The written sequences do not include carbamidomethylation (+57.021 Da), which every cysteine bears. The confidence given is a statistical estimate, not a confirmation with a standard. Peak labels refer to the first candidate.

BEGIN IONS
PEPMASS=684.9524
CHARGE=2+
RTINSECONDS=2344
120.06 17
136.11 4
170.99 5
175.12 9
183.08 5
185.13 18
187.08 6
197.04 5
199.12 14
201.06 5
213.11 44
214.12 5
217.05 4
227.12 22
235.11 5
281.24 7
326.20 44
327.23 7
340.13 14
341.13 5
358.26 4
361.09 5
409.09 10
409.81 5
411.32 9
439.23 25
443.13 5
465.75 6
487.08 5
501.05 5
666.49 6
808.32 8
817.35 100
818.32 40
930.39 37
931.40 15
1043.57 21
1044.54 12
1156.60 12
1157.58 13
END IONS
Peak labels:
y1+ +R	175.12
y7+	817.35
y7++	409.09
y8+ +L	930.39
y8++	465.75
y9+ +I	1043.57
y10+ +L	1156.60
b2+ +VL	213.11
b3+ +L	326.20
b4+ +I	439.23
y4-NH3+	443.13
a2+	185.13
a4+	411.32
imm. F	120.06
y7+ 13C	818.32
y8+ 13C	931.40
y9+ 13C	1044.54
What it could be:
  VLLILPFISVVR [0.99]
Modified residues: none
Molecular formula: C68H117N15O14
Theoretical neutral mass: 1367.8904 Da
Mass error: -0.1 ppm
Order not shown by the fragments: V1-L2, P6-V11

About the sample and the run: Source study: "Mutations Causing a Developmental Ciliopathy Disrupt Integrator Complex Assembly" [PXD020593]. Species listed for the study: Drosophila melanogaster and Homo sapiens. Conditions of this sample: strain: S2. Proteolytic enzyme: trypsin. Instrument used: Orbitrap Fusion. Fragment tolerance: 0.5 m/z.